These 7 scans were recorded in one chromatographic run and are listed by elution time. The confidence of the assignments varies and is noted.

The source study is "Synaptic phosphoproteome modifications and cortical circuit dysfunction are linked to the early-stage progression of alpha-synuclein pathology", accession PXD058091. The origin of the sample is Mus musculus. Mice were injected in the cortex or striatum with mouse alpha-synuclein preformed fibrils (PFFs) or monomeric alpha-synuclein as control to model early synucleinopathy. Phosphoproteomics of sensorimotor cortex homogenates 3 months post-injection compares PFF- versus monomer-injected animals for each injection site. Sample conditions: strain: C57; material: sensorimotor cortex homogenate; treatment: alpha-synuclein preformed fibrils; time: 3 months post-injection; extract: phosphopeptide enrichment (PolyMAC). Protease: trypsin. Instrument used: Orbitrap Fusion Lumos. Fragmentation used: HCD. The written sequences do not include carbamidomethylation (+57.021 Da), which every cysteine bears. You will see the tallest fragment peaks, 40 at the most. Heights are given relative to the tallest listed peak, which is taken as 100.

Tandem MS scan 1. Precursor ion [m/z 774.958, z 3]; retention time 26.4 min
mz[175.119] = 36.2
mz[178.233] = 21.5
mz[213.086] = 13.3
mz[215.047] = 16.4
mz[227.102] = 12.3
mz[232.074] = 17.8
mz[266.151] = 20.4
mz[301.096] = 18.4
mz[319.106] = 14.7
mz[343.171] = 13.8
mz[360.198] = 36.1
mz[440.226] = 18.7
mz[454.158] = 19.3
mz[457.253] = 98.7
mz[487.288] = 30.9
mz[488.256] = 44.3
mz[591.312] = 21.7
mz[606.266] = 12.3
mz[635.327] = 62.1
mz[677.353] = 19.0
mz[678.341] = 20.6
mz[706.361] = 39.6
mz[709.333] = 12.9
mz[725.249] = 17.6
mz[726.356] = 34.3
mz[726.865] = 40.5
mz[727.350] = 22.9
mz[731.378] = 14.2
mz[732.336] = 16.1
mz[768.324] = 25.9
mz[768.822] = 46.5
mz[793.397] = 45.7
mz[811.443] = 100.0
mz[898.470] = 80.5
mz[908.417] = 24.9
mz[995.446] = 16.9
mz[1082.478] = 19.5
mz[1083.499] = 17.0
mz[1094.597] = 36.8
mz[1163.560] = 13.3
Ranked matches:
  ACSAGEDPNGS(+79.97)DSSDSAFQNAR (prob. 80%)
  ACSAGEDPNGSDS(+79.97)SDSAFQNAR (prob. 10%)
Annotation under the best match:
175.119 → y1
360.198 → y3
488.256 → y4
635.327 → y5
706.361 → y6
793.397 → y7
908.417 → y8
995.446 → y9
1082.478 → y10
232.074 → b2
319.106 → b3
343.171 → y3-NH3
301.096 → b3-H2O

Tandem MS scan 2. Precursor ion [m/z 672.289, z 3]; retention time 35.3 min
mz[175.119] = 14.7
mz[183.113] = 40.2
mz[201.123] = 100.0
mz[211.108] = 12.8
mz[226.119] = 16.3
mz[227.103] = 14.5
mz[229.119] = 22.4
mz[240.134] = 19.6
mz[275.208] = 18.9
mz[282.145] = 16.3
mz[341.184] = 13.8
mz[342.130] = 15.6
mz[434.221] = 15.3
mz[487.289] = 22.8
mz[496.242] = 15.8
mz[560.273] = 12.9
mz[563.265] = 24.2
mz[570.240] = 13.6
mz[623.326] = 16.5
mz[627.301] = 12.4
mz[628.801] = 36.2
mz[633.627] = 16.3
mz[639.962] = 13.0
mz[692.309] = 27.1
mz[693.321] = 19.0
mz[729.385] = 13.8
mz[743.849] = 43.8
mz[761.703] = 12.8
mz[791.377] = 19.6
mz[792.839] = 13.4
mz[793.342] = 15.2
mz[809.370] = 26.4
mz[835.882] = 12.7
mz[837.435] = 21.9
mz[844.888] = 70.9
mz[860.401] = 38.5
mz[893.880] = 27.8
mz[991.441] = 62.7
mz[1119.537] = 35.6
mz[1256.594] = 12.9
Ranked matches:
  EVAMTEHKMS(+79.97)VEEVCR (prob. 99%)
Formula: C78H132N23O31PS3; Intensity explained: 68%; Bonds covered: 7 of 15
Annotation:
175.119 → y1
434.221 → y3
563.265 → y4
692.309 → y5
791.377 → y6
792.839 → y12²⁺
893.880 → y14²⁺
229.119 → b2
860.401 → y7-H3PO4
991.441 → y8-H3PO4
1119.537 → y9-H3PO4
560.273 → y9-H3PO4²⁺
1256.594 → y10-H3PO4
628.801 → y10-H3PO4²⁺
693.321 → y11-H3PO4²⁺
743.849 → y12-H3PO4²⁺
809.370 → y13-H3PO4²⁺
844.888 → y14-H3PO4²⁺
211.108 → b2-H2O
282.145 → b3-H2O
201.123 → a2
793.342 → y12²⁺ isotope

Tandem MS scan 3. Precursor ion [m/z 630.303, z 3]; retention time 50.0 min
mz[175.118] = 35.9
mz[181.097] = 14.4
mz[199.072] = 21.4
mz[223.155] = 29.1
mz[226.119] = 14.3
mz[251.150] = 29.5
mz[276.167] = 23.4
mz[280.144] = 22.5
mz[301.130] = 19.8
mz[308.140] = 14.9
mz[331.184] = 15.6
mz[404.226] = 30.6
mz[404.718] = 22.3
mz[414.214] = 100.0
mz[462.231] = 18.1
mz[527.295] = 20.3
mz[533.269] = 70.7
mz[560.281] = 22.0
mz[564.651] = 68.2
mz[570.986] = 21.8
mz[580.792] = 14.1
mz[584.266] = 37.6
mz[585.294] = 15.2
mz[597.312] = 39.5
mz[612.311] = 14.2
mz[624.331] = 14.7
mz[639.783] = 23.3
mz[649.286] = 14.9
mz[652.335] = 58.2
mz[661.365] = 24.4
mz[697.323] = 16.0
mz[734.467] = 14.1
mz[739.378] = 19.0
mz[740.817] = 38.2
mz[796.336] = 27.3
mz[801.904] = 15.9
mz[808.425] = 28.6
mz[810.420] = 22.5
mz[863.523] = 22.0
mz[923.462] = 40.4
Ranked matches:
  (+42.01)-EEGMNILHDFGIQSTR (prob. 90%)
Formula: C80H125N23O28S; Intensity explained: 19%; Bonds covered: 5 of 15
Annotation:
175.118 → y1
276.167 → y2
661.365 → y6
331.184 → y6²⁺
808.425 → y7
404.718 → y7²⁺
923.462 → y8
462.231 → y8²⁺

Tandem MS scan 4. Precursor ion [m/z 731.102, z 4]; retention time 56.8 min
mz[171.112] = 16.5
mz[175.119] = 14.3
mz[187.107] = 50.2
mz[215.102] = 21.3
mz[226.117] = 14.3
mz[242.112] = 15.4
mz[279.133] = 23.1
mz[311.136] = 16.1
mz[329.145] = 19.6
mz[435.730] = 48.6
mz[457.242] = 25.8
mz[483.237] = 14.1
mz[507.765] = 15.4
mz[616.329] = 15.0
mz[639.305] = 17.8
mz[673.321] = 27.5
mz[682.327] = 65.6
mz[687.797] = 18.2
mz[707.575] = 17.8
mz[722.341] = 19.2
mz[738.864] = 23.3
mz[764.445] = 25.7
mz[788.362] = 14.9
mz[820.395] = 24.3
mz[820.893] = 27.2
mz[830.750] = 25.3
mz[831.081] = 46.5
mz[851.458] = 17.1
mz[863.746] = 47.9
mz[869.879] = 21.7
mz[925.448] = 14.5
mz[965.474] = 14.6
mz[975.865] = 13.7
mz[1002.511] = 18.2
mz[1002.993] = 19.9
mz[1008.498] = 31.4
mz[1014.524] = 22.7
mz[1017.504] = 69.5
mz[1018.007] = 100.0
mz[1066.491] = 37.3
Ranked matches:
  GLYPGSSKPSPIYISSYSS(+79.97)PAREQNR (prob. 45%)
  GLYPGSSKPSPIYISS(+79.97)YSSPAREQNR (prob. 25%)
  GLYPGSSKPSPIYISSYS(+79.97)SPAREQNR (prob. 15%)
  GLYPGSSKPSPIYIS(+79.97)SYSSPAREQNR (prob. 5%)
Annotation under the best match:
175.119 → y1
435.730 → y7²⁺
687.797 → y11²⁺
1066.491 → y18²⁺
171.112 → b2
682.327 → y12-H3PO4²⁺
738.864 → y13-H3PO4²⁺
820.395 → y14-H3PO4²⁺
1017.504 → y18-H3PO4²⁺
242.112 → PGS internal
329.145 → PGSS internal
457.242 → PGSSK internal
820.893 → y14-H3PO4²⁺ isotope
1018.007 → y18-H3PO4²⁺ isotope

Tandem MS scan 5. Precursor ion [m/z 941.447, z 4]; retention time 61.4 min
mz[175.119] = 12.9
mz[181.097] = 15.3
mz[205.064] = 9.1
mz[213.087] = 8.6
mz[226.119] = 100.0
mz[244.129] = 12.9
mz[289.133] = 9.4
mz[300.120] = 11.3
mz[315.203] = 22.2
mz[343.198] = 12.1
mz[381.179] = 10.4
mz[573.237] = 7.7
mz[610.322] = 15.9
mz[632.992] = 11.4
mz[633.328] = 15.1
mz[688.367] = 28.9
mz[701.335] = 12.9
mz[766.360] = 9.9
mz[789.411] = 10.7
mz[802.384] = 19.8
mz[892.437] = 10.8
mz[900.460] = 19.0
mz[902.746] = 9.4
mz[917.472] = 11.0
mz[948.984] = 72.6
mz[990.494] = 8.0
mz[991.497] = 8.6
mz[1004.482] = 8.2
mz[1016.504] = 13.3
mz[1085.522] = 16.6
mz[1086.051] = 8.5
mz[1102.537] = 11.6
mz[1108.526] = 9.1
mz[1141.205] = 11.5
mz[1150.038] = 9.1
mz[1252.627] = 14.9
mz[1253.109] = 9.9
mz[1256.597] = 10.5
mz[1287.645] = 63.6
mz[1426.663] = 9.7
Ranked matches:
  ATAVPDSLCKTPEDIST(+79.97)PPEGTKPCLQTPVTSER (prob. 45%)
  ATAVPDSLCKT(+79.97)PEDISTPPEGTKPCLQTPVTSER (prob. 25%)
  ATAVPDS(+79.97)LCKTPEDISTPPEGTKPCLQTPVTSER (prob. 10%)
  ATAVPDSLCKTPEDIS(+79.97)TPPEGTKPCLQTPVTSER (prob. 10%)
Annotation under the best match:
175.119 → y1
688.367 → y6
789.411 → y7
917.472 → y8
1287.645 → y11
900.460 → y16²⁺
948.984 → y17²⁺
632.992 → y17³⁺
1108.526 → y29³⁺
244.129 → b3
343.198 → b4
990.494 → y18-H3PO4²⁺
226.119 → b3-H2O
315.203 → a4
213.087 → PD internal
289.133 → CK internal
300.120 → PDS internal
381.179 → PPEG internal
573.237 → PDSLC internal
610.322 → PPEGTK internal
701.335 → PDSLCK internal
633.328 → y17³⁺ isotope

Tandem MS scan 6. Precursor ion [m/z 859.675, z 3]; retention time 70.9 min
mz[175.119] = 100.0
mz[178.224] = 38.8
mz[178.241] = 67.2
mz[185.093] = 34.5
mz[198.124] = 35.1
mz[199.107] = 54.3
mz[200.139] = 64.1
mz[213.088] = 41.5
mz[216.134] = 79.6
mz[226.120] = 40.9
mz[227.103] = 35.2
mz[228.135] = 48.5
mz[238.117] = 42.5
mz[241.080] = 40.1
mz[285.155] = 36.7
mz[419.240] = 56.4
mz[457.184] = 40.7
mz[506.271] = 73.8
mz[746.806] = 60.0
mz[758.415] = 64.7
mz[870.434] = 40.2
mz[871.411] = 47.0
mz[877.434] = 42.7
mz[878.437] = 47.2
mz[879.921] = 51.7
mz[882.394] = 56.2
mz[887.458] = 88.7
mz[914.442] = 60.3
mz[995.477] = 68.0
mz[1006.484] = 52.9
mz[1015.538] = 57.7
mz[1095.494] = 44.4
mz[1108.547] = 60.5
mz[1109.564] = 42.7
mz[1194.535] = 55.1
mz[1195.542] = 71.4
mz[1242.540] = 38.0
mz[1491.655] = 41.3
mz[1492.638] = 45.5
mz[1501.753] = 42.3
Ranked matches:
  HS(+79.97)SYPAGTEEDEGMEEELSPFR (prob. 45%)
  HSS(+79.97)YPAGTEEDEGMEEELSPFR (prob. 40%)
  HSSYPAGT(+79.97)EEDEGMEEELSPFR (prob. 5%)
Annotation under the best match:
175.119 → y1
419.240 → y3
506.271 → y4
877.434 → y7
1006.484 → y8
1194.535 → y10
457.184 → b4-H3PO4
878.437 → y7 isotope
1195.542 → y10 isotope

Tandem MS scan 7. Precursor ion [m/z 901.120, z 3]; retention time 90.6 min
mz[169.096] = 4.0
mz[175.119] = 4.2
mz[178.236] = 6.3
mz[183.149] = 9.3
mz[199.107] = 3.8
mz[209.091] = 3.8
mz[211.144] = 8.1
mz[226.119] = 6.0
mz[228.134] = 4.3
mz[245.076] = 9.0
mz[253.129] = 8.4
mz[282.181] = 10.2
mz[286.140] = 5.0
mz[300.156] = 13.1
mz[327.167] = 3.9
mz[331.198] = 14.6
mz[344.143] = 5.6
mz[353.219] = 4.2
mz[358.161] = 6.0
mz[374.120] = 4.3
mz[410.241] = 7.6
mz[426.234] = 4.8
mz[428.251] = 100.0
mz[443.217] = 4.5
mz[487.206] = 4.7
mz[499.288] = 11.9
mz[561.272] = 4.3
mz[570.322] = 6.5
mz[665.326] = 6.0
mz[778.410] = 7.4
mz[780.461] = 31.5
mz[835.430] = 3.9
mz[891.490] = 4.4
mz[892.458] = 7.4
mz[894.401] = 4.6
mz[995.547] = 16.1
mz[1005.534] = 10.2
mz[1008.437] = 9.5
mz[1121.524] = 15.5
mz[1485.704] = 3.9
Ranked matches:
  VASS(+79.97)VEQLNIIEDEVSQPLAAPPSK (prob. 50%)
  VAS(+79.97)SVEQLNIIEDEVSQPLAAPPSK (prob. 40%)
Annotation under the best match:
331.198 → y3
428.251 → y4
499.288 → y5
570.322 → y6
780.461 → y8
995.547 → y10
894.401 → b8
1008.437 → b9
1121.524 → b10
410.241 → y4-H2O
891.490 → y9-NH3
327.167 → b4-H3PO4
426.234 → b5-H3PO4
169.096 → AP internal
183.149 → PL-CO internal
211.144 → PL internal
226.119 → QP internal
228.134 → LN internal
245.076 → ED internal
282.181 → PLA internal
344.143 → DEV internal
353.219 → PLAA internal
358.161 → IED internal
374.120 → EDE internal
487.206 → IEDE internal